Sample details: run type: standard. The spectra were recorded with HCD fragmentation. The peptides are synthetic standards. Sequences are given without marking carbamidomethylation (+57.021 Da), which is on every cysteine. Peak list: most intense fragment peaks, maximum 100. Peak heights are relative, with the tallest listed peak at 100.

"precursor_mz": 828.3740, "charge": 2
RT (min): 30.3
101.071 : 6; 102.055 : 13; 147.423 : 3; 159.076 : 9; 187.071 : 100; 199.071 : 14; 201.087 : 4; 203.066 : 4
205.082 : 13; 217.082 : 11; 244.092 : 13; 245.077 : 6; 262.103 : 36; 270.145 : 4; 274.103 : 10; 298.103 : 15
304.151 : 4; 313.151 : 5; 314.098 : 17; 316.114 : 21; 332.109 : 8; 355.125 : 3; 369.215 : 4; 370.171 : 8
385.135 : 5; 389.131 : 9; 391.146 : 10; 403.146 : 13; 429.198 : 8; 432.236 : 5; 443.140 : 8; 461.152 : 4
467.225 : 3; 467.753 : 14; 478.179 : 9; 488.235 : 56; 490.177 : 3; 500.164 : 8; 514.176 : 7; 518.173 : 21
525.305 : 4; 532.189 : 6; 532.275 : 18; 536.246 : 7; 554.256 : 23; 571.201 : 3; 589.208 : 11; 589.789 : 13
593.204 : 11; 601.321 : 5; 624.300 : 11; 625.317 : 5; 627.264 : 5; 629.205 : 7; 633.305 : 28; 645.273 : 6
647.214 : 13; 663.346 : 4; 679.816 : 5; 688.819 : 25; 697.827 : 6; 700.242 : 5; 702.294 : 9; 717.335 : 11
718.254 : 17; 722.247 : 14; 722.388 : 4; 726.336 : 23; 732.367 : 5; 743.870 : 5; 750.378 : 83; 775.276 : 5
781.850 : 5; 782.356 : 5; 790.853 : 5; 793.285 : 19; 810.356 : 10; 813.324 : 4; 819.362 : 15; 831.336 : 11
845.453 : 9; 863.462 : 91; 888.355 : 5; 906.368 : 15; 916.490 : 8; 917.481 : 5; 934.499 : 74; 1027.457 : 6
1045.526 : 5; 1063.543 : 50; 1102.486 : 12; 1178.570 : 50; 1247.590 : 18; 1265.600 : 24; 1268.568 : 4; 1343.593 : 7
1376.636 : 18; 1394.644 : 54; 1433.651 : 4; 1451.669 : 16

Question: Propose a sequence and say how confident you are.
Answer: SPQGPSPVLAEDSEGEG, probability 0.95; or PSQGPSPVLAEDSEGEG, probability 0.05
The peaks leave doubt about the order of one residue pair.

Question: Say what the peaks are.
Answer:
Imm-Q	101.071
Imm-E	102.055
y2-18	187.071
internal SE-18	199.071
internal AE	201.087
internal DS	203.066
y2	205.082
internal SE	217.082
y3-18	244.092
internal ED	245.077
y3	262.103
internal SEG	274.103
internal AED-18	298.103
b3	313.151
internal EDS-18	314.098
internal AED	316.114
internal EDS	332.109
b4	370.171
internal DSEG	389.131
y4	391.146
internal AEDS	403.146
internal LAED	429.198
internal EDSE	461.152
b5	467.225
y5	478.179
b6-18	536.246
b6	554.256
y6	593.204
internal PVLAED	625.317
b7-18	633.305
y7	722.247
a8	722.388
b8-18	732.367
b8	750.378
y8-18	775.276
y8	793.285
prec-18(2+)	819.362
b9-18	845.453
b9	863.462
y9-18	888.355
y9	906.368
b10-18	916.490
b10-17	917.481
b10	934.499
b11-18	1045.526
b11	1063.543
y11	1102.486
b12	1178.570
b13-18	1247.590
b13	1265.600
y13-18	1268.568
y14	1343.593
b14-18	1376.636
b14	1394.644
b15-18	1433.651
b15	1451.669

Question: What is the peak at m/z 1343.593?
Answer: Peak at m/z 1343.593, assigned y14: the last 14 residues (GPSPVLAEDSEGEG), charge 1+.

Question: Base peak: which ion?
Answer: The signal at m/z 187.071 corresponds to y2-18, namely the last 2 residues (EG), charge 1+ after loss of water.

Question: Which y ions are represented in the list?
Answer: y2, y3, y4, y5, y6, y7, y8, y9, y11 and y14.

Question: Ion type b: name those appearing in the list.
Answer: b3, b4, b5, b6, b8, b9, b10, b11, b12, b13, b14 and b15.